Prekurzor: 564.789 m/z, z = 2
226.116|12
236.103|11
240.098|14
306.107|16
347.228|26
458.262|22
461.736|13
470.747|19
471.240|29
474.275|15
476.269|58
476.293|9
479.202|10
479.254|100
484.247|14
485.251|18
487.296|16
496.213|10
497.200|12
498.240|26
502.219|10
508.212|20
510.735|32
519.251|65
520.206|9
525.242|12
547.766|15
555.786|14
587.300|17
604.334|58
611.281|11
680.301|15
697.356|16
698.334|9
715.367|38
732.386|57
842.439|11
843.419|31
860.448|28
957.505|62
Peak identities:
y3	347.228
y4	476.269
y5	604.334
y6	732.386
y7	860.448
y8	957.505
y8²⁺	479.254
b4	525.242
y4-H2O	458.262
y5-NH3	587.300
y6-NH3	715.367
y7-H2O	842.439
y7-NH3	843.419
y8-NH3²⁺	470.747
b4-NH3	508.212
precursor-H2O²⁺	555.786
int. PQQQE	611.281
ID: (cam)-NPQQQESLK, fairly confident, 90%
Molecular formula: C46H77N15O18
Theoretical neutral mass: 1127.5571 Da
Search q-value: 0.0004
Protein match: BAG family molecular chaperone regulator 2 (BAG2, O95816)
Species: Homo sapiens
Precursor neutral mass: 1127.563 Da
Order not shown by the fragments: S7-K9

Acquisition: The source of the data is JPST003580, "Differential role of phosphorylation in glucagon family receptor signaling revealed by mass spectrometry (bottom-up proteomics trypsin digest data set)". Species of origin: Homo sapiens. Conditions of this sample: strain: FreeStyle 293-F; material: cells; treatment: vehicle (DMSO); time: 10 min. For digestion, trypsin was used.